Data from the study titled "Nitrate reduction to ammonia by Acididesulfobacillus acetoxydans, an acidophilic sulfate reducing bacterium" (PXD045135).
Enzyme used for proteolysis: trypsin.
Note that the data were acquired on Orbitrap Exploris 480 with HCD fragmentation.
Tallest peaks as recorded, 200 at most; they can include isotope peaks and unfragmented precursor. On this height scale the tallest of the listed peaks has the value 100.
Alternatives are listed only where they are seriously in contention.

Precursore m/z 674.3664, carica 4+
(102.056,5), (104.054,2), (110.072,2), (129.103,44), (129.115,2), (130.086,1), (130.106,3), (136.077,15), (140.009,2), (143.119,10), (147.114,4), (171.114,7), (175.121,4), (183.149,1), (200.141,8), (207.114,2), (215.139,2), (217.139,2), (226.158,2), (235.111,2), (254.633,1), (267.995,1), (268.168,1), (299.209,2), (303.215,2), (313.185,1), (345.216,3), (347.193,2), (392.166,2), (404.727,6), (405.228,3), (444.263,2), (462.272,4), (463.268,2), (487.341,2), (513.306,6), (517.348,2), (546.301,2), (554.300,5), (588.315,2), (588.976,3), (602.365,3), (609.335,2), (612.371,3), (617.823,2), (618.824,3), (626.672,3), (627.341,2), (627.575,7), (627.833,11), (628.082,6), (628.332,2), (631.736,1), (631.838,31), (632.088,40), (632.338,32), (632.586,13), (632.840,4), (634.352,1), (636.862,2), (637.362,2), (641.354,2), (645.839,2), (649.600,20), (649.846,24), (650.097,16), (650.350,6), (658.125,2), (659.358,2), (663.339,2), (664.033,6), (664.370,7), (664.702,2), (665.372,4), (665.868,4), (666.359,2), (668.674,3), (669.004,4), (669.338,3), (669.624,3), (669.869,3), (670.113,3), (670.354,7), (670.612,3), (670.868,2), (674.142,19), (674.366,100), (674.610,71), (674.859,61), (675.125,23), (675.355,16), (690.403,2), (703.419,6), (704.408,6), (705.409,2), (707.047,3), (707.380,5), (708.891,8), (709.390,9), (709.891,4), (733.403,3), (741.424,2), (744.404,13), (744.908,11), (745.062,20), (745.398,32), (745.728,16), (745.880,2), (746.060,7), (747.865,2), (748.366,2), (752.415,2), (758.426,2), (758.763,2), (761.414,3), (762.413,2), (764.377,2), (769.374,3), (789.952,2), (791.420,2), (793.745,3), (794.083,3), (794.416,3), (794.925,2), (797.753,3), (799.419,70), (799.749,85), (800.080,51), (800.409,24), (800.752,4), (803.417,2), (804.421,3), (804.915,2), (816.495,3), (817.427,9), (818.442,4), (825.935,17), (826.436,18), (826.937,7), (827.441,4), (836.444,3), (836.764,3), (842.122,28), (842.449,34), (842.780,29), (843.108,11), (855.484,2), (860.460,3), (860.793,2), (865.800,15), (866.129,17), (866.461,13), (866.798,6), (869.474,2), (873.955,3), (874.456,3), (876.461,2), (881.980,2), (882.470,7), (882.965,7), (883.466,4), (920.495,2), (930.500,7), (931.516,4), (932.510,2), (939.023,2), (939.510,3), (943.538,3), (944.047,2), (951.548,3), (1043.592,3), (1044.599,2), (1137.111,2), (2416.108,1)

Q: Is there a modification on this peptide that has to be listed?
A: None to report.

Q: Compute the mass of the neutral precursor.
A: Subtract 1.00728 from the m/z and multiply the result by 4: 2693.436 Da.

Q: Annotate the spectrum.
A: y1 +R at 175.121, y3 3+ +RG at 130.086, y7 2+ at 404.727, y10 2+ +LGE at 554.300, y11 2+ +E at 618.824, y13 2+ +EE at 747.865, y14 2+ +I at 804.421, y15 2+ +R at 882.470, y17 3+ +LL at 664.033, y18 3+ +E at 707.047, y19 3+ +N at 745.062, y20 3+ +Y at 799.419, y21 3+ +K at 842.122, y21 4+ at 631.838, y22 3+ +A at 865.800, y22 4+ at 649.600, b2 +VA at 171.114, b3 +K at 299.209, b4 +Y at 462.272, b7 +NEL at 818.442, b8 +L at 931.516, y7-NH3 at 791.420, y15-NH3 2+ at 873.955, y16-NH3 2+ at 930.500, b4-H2O at 444.263, a2 at 143.119, precursor-H2O 4+ at 669.869, precursor-NH3 4+ at 670.113, precursor 4+ at 674.366, immonium E at 102.056, immonium R at 129.115, immonium Y at 136.077, y7 2+ iso1 at 405.228, y21 4+ iso1 at 632.088, y21 4+ iso2 at 632.338, y21 4+ iso3 at 632.586, y22 4+ iso1 at 649.846, y22 4+ iso2 at 650.097, y22 4+ iso3 at 650.350, y17 3+ iso1 at 664.370, y17 3+ iso2 at 664.702, y18 3+ iso1 at 707.380, y19 3+ iso1 at 745.398, y19 3+ iso2 at 745.728, y19 3+ iso3 at 746.060, y13 2+ iso1 at 748.366, y20 3+ iso1 at 799.749, y20 3+ iso2 at 800.080, y20 3+ iso3 at 800.409, y21 3+ iso1 at 842.449, y21 3+ iso2 at 842.780, y21 3+ iso3 at 843.108, y22 3+ iso1 at 866.129, y22 3+ iso2 at 866.461, y22 3+ iso3 at 866.798, y15-NH3 2+ iso1 at 874.456, y15 2+ iso1 at 882.965, y15 2+ iso2 at 883.466

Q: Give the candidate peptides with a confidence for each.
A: VAKYNELLRIEEELGESAVYRGR
Certainty: 0.99
Probably co-isolated: KYPQAATGLLYASGPLRPWLYAEK [z=4] - y1 at 147.114, y3 at 347.193, b5 at 588.315, b6 at 659.358, b8 at 817.427, b10 at 1043.592